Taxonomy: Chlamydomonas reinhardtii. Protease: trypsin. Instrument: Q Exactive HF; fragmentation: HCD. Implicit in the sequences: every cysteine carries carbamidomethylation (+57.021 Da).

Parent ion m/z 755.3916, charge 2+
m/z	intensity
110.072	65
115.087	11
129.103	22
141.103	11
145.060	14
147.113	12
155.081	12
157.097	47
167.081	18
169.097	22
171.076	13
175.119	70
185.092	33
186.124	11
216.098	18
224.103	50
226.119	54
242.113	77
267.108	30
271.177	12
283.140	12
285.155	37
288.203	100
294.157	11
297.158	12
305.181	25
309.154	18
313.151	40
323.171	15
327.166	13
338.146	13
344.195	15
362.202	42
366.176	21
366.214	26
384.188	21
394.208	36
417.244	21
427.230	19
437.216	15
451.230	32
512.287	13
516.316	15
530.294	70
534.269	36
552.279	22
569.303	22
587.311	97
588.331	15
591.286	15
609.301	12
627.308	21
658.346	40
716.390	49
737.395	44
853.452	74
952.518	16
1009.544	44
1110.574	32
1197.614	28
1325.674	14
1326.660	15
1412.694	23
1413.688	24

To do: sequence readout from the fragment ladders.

The uncharged mass of the precursor at m/z 755.3916 (2+) is 1508.769 Da.

y series from the C-terminal end, starting value H2O + H+ (19.018):
y1 175.119: +156.101 = R
y2 288.203: +113.084 = L/I
y3 417.244: +129.041 = E
y4 516.316: +99.072 = V
y6 716.390: +200.074 = a gap that could be A + E
y7 853.452: +137.062 = H
y8 952.518: +99.066 = V
y9 1009.544: +57.026 = G
y11 1197.614: +188.070 = a gap that could be G + M, or S + T
y ion 1325.674: +128.060 = a gap that could be Q, or A + G
y ion 1412.694: +87.020 = S
Between the last y ion and the whole peptide (MH+): 97.08 = P

Beginning at a proton (1.007), read the b ions from the N-terminus:
b2 185.092: +184.085 = a gap that could be P + S
b3 242.113: +57.021 = G
b4 313.151: +71.038 = A

Partial sequence: PSGA[188.070 Da]GVH[200.074 Da]VELR. L = Leu or Ile.

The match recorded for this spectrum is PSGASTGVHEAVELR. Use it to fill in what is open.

ST weighs 188.080, for the gap of 188.070.
EA weighs 200.080, for the gap of 200.074.
Its calculated mass is 1508.758 Da, and the precursor gives 1508.769.

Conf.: 99%
Peak annotations: {"Imm-H": 110.072, "SG internal": 145.060, "a2": 157.097, "b2-18": 167.081, "y1": 175.119, "b2": 185.092, "SGA internal": 216.098, "b3-18": 224.103, "b3": 242.113, "HE internal": 267.108, "y2-17": 271.177, "a4": 285.155, "y2": 288.203, "GVH internal": 294.157, "b4": 313.151, "HEA internal": 338.146, "VHE internal": 366.176, "y3": 417.244, "y7^2": 427.230, "VHEA internal": 437.216, "y4": 516.316, "y6": 716.390, "y7": 853.452, "y8": 952.518, "y9": 1009.544, "y11": 1197.614, "y13": 1325.674, "y14": 1412.694, "y14 iso1": 1413.688}